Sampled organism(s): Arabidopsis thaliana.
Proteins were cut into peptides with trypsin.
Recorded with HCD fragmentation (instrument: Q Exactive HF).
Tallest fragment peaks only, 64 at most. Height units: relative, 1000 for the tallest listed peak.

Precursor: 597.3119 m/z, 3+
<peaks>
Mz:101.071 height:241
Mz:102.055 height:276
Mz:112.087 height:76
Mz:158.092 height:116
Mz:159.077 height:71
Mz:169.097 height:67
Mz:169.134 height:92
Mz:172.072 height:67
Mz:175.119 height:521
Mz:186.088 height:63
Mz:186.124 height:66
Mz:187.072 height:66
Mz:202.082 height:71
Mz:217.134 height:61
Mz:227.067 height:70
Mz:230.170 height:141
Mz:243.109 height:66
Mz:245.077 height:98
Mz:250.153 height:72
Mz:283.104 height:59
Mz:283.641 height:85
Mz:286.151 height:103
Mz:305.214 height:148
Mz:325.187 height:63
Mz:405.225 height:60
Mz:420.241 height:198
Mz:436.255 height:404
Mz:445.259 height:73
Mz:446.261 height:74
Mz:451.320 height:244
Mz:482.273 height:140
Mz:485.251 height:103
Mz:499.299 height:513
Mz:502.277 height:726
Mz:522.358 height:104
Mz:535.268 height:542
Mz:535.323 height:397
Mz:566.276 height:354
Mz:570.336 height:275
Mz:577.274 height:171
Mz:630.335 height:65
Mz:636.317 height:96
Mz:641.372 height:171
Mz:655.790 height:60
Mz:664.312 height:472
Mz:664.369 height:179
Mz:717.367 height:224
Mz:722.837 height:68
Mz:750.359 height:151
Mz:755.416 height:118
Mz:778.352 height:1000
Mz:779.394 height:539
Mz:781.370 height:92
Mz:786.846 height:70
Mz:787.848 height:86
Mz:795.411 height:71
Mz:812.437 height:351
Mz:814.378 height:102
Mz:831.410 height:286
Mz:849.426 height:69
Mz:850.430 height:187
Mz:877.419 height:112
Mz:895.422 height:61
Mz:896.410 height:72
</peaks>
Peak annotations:
175.119 y1
499.299 y4
250.153 y4++
570.336 y5
641.372 y6
755.416 y7
812.437 y8
436.255 b1
535.323 b2
664.369 b3
779.394 b4
850.430 b5
158.092 y1-NH3
286.151 y2-NH3
482.273 y4-NH3
795.411 y8-NH3
243.109 int(GNA)
325.187 int(PVQ)
101.071 Imm-Q
102.055 Imm-E
112.087 Imm-R-NH3
305.214 tag ion
Likeliest peptide: (+304.21)-MVEDAQGNAAPVQR (secure)
Theoretical neutral mass: 1788.9113 Da
Precursor error: +1.4 ppm
Intensity explained: 42%
Bond coverage: 11 of 13
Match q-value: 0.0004
Stretches of unproven order: P11-Q13